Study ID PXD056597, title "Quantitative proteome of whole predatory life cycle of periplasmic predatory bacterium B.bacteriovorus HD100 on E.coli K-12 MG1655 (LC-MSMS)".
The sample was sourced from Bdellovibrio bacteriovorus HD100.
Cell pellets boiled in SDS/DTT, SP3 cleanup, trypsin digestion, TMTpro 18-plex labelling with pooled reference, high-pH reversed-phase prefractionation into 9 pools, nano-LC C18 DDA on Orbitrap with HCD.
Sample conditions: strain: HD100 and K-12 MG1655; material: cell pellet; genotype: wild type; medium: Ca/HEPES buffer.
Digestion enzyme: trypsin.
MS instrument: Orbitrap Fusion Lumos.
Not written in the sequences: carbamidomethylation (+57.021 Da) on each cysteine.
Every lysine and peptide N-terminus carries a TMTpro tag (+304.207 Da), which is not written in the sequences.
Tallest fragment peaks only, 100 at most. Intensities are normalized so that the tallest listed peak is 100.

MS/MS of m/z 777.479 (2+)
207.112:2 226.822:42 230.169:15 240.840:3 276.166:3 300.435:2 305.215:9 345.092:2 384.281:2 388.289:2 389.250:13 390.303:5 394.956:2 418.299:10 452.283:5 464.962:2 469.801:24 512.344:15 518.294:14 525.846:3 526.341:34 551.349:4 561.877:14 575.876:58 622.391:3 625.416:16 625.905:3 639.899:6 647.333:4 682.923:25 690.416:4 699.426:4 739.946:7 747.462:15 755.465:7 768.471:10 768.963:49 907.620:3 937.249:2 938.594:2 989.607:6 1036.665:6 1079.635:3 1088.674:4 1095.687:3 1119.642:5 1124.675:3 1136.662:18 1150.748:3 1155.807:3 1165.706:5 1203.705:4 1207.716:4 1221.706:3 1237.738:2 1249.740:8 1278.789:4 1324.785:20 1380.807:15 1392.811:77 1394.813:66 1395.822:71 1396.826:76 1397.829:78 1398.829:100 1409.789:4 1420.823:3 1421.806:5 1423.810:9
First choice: LGKEEITR, very strong
Modified residues: only the fixed ones
Calculated mass: 1552.9434 Da
Matched intensity: 16%
Source protein: DNA-directed RNA polymerase subunit beta (rpoB, Q6MJ09)
Position in protein: 867-874
Species: Bdellovibrio bacteriovorus
Residues whose order the peaks leave open: none
Peak assignments:
- y2, 276.166
- whole tag, 305.215
- y3, 389.250
- a1, 390.303
- b1, 418.299
- y4, 518.294
- b6(2+), 639.899
- y5, 647.333
- b7(2+), 690.416
- p-18(2+), 768.471
- p-17(2+), 768.963
- b3, 907.620
- b4, 1036.665
- y6, 1079.635
- y7-17, 1119.642
- y7, 1136.662
- b5, 1165.706
- b6, 1278.789